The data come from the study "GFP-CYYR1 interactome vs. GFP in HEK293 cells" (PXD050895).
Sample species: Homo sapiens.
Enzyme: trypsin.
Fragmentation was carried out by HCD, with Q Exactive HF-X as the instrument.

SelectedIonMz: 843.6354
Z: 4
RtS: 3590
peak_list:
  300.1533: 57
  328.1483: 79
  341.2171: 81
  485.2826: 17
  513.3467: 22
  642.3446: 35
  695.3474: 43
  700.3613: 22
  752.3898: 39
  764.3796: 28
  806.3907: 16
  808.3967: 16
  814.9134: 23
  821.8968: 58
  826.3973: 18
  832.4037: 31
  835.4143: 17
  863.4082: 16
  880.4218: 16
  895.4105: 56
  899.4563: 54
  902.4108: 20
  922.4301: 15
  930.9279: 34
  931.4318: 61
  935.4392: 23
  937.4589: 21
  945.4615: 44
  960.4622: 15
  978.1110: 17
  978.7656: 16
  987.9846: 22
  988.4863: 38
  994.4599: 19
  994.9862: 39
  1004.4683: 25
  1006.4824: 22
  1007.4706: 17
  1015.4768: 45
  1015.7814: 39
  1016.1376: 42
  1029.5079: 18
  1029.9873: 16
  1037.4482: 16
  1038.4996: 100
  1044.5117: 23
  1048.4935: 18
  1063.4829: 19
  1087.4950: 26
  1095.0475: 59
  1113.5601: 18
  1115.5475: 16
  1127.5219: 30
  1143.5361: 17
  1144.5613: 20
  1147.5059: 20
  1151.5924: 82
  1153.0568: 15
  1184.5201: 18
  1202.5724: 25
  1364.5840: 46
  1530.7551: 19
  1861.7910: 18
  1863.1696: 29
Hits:
  (ac)-ADVLDLHEAGGEDFAM(ox)DEDGDESIHKLKEK: probable, 90%
Modified residues: acetylation on the N-terminus and oxidation on M16 | Calculated monoisotopic mass: 3370.5147 Da | Precursor mass error: -0.7 ppm | Explained intensity: 31% | Measured neutral mass: 3370.512 Da
Peaks accounted for:
ion	m/z
a3	300.15
b3	328.15
y11(2+)	642.34
y13(2+)	764.38
b7	806.39
y14(2+)	821.90
y15-64(2+)	863.41
y15(2+)	895.41
y16-17(2+)	922.43
y16(2+)	930.93
y16(2+) iso1	931.43
b8	935.44
y17(2+)	1004.47
b9	1006.48
y28(3+)	1048.49
b10	1063.48
b13	1364.58